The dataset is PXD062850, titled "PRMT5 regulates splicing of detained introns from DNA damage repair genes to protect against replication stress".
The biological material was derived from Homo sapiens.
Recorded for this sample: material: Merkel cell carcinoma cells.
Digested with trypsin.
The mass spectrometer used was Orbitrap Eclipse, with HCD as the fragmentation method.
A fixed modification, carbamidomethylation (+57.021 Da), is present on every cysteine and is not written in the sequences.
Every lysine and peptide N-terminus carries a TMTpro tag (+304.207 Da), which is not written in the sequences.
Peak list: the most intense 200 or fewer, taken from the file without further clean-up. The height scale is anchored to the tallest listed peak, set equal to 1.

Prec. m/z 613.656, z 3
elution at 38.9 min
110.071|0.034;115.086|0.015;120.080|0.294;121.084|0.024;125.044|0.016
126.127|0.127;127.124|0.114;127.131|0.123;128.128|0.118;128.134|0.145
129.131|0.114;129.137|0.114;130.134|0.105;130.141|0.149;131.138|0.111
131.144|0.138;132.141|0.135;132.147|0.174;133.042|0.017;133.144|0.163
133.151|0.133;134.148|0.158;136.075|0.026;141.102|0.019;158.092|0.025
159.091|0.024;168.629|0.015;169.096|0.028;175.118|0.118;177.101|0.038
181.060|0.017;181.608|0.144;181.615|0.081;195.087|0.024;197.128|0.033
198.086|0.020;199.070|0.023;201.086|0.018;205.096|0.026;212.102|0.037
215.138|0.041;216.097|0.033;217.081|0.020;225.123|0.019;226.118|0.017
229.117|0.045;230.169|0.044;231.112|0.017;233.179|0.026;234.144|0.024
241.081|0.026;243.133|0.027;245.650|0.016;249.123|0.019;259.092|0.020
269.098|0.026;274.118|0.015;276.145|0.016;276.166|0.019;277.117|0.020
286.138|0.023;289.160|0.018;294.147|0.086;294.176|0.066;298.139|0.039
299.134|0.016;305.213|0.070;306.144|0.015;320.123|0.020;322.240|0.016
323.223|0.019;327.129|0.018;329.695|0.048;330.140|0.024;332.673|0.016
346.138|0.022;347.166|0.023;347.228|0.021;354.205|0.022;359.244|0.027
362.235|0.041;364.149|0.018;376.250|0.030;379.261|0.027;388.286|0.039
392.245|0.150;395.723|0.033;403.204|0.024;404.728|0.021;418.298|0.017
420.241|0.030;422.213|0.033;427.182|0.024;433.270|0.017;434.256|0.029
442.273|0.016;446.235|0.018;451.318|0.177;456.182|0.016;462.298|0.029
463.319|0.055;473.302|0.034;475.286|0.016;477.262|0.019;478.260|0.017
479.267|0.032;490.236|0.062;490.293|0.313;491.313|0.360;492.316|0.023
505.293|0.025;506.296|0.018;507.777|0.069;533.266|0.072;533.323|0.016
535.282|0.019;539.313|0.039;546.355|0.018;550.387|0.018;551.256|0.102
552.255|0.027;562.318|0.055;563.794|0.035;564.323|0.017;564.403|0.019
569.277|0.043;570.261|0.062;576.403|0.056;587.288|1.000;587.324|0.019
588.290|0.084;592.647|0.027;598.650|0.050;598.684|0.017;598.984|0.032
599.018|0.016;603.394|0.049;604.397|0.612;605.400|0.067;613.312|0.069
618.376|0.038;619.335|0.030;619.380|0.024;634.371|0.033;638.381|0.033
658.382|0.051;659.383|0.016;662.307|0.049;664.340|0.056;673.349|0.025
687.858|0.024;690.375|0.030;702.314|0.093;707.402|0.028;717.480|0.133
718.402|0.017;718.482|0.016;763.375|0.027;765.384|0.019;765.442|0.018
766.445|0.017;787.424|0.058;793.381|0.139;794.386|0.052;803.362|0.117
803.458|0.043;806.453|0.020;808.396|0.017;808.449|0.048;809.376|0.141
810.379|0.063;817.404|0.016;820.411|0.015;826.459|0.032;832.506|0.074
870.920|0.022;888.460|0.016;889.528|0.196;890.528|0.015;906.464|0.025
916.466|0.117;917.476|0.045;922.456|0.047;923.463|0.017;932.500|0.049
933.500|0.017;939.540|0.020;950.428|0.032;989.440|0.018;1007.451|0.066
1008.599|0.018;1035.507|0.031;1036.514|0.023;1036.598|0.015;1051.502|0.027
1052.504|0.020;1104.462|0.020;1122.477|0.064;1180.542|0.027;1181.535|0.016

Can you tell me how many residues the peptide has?
A total of 14 residues.

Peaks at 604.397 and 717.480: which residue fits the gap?
The gap is 113.083, which matches leucine or isoleucine (L/I), residue mass 113.084.

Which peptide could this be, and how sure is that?
SVLIDGFTDPSNNR
Confidence in the match: 99%

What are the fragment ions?
175.118: y_1; 289.160: y_2; 403.204: y_3; 490.236: y_4; 587.288: y_5; 294.147: y_5 2+; 702.314: y_6; 803.362: y_7; 950.428: y_8; 1007.451: y_9; 1122.477: y_10; 392.245: b_1; 491.313: b_2; 604.397: b_3; 717.480: b_4; 832.506: b_5; 889.528: b_6; 1036.598: b_7; 158.092: y_1-NH3; 569.277: y_5-H2O; 570.261: y_5-NH3; 989.440: y_9-H2O; 1104.462: y_10-H2O; 473.302: b_2-H2O; 463.319: a_2; 576.403: a_3; 1008.599: a_7; 177.101: int. GF-CO; 199.070: int. TD-H2O; 205.096: int. GF; 217.081: int. TD; 229.117: int. ID; 231.112: int. FT-H2O; 249.123: int. FT; 286.138: int. IDG; 299.134: int. PSN; 306.144: int. GFT; 320.123: int. DGF; 346.138: int. FTD-H2O; 364.149: int. FTD; 120.080: imm. F; 305.213: intact tag; 126.127: tag reporter; 127.124: tag reporter; 127.131: tag reporter; 128.128: tag reporter; 128.134: tag reporter; 129.131: tag reporter; 129.137: tag reporter; 130.134: tag reporter; 130.141: tag reporter; 131.138: tag reporter; 131.144: tag reporter; 132.141: tag reporter; 132.147: tag reporter; 133.144: tag reporter; 133.151: tag reporter; 134.148: tag reporter; 121.084: imm. F 13C; 492.316: b_2 13C; 588.290: y_5 13C; 605.400: b_3 13C; 718.482: b_4 13C; 890.528: b_6 13C

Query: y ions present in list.
y1, y2, y3, y4, y5, y6, y7, y8, y9 and y10.

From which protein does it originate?
Mothers against decapentaplegic homolog 9 (SMAD9, O15198), residues 295 to 308.

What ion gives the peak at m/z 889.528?
mz=889.528; ion=b_6; description=the first 6 residues (SVLIDG), charge 1+

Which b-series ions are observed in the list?
b1, b2, b3, b4, b5, b6 and b7.